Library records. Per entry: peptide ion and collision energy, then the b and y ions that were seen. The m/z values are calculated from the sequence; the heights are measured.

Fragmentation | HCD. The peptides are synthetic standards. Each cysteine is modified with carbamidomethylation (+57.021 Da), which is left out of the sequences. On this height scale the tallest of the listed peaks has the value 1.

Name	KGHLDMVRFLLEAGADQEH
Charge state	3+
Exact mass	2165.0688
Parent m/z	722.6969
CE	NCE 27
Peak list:
156.077 [1.00] (y1)
186.124 [0.03] (b2)
285.119 [0.09] (y2)
323.183 [0.08] (b3)
413.178 [0.06] (y3)
436.267 [0.08] (b4)
469.255 [0.02] (b8(2+))
528.205 [0.04] (y4)
551.294 [0.09] (b5)
599.242 [0.03] (y5)
599.332 [0.07] (b10(2+))
655.874 [0.13] (b11(2+))
656.263 [0.10] (y6)
693.344 [0.03] (y12(2+))
720.395 [0.19] (b12(2+))
727.301 [0.10] (y7)
742.878 [0.04] (y13(2+))
755.914 [0.11] (b13(2+))
784.424 [0.09] (b14(2+))
808.398 [0.13] (y14(2+))
819.943 [0.09] (b15(2+))
856.343 [0.04] (y8)
865.912 [0.18] (y15(2+))
877.456 [0.23] (b16(2+))
922.454 [0.21] (y16(2+))
941.486 [0.20] (b17(2+))
969.427 [0.05] (y9)
990.983 [0.04] (y17(2+))
1006.007 [0.49] (b18(2+))
1019.494 [0.19] (y18(2+))

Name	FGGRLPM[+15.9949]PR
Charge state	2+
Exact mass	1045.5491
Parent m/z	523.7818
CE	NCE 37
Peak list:
175.119 [0.67] (y1)
205.097 [0.12] (b2)
272.172 [1.00] (y2)
388.200 [0.03] (b7(2+))
393.226 [0.08] (y6(2+))
418.220 [0.17] (b4)
450.248 [0.04] (y8(2+))
516.260 [0.19] (y4)
531.304 [0.09] (b5)
629.344 [0.07] (y5)
842.466 [0.15] (y7)

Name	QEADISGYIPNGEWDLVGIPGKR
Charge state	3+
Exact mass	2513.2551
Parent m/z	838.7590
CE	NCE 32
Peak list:
175.119 [0.15] (y1)
258.108 [0.16] (b2)
444.173 [0.13] (b4)
457.288 [1.00] (y4)
570.372 [0.12] (y5)
627.394 [0.87] (y6)
644.289 [0.12] (b6)
726.462 [0.36] (y7)
769.410 [0.97] (y14(2+))
825.952 [0.09] (y15(2+))
839.546 [0.26] (y8)
864.373 [0.11] (b8)
954.573 [0.27] (y9)
977.457 [0.09] (b9)
979.510 [0.09] (y18(2+))
1140.652 [0.24] (y10)
1326.716 [0.09] (y12)
1440.759 [0.08] (y13)
1537.812 [0.81] (y14)

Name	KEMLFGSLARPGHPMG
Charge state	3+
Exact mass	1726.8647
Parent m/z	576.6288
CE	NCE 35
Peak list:
207.080 [0.21] (y2)
258.145 [0.13] (b2)
304.133 [1.00] (y3)
389.185 [0.16] (b3)
441.191 [0.02] (y4)
468.248 [0.03] (y9(2+))
502.269 [0.11] (b4)
511.764 [0.03] (y10(2+))
540.274 [0.11] (y11(2+))
567.310 [0.04] (b10(2+))
595.266 [0.13] (y6)
613.809 [0.17] (y12(2+))
644.348 [0.10] (b12(2+))
649.338 [0.07] (b5)
670.351 [0.09] (y13(2+))
712.877 [0.58] (b13(2+))
735.871 [0.06] (y14(2+))
751.367 [0.04] (y7)
800.392 [0.07] (y15(2+))
822.404 [0.14] (y8)
935.488 [0.07] (y9)
1022.520 [0.08] (y10)
1079.542 [0.28] (y11)
1226.610 [0.20] (y12)